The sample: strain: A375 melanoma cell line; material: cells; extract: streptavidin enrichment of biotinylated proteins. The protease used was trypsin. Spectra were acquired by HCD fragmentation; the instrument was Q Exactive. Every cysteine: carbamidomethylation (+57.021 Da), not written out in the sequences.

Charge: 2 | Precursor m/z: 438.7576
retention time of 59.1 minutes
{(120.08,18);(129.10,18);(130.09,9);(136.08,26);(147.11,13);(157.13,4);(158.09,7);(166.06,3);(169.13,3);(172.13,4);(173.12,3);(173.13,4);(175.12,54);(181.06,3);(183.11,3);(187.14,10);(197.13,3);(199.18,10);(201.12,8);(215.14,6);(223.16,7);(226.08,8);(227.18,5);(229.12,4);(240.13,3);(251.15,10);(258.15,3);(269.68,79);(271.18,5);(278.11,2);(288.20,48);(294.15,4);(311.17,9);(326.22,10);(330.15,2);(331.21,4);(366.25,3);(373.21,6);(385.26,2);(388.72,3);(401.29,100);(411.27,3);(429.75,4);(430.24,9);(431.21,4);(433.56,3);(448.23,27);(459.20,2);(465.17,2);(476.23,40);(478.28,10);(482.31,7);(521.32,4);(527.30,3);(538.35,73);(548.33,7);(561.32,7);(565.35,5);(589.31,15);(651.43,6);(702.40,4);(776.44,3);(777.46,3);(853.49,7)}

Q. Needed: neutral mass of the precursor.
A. In daltons, 875.501, from (m/z − 1.00728) × 2.

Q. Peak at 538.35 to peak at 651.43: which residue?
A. gap=113.08; residue=leucine or isoleucine (L/I); residue mass=113.08

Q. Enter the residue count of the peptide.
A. It contains 7 residues.

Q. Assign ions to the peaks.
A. 175.12 = y1 | 288.20 = y2 | 401.29 = y3 | 538.35 = y4 | 269.68 = y4^2 | 651.43 = y5 | 326.22 = y5^2 | 226.08 = b2 | 476.23 = b4 | 589.31 = b5 | 702.40 = b6 | 158.09 = y1-17 | 271.18 = y2-17 | 521.32 = y4-17 | 459.20 = b4-17 | 311.17 = a3 | 448.23 = a4 | 561.32 = a5 | 429.75 = prec-18^2 | 430.24 = prec-17^2 | 199.18 = LI-28 internal | 223.16 = IH-28 internal | 227.18 = LI internal | 251.15 = IH internal | 478.28 = NIHL internal

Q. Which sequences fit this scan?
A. [Gln->pyro-Glu]-QNIHLIR - 99%

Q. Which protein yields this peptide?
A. Probable ribosome biogenesis protein RLP24 (RSL24D1, Q9UHA3), residues 129 to 135.

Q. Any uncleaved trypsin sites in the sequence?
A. No.

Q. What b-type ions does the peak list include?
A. b2, b4, b5 and b6.

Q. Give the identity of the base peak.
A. That peak, m/z 401.29, is y3: the last 3 residues (LIR), charge 1+.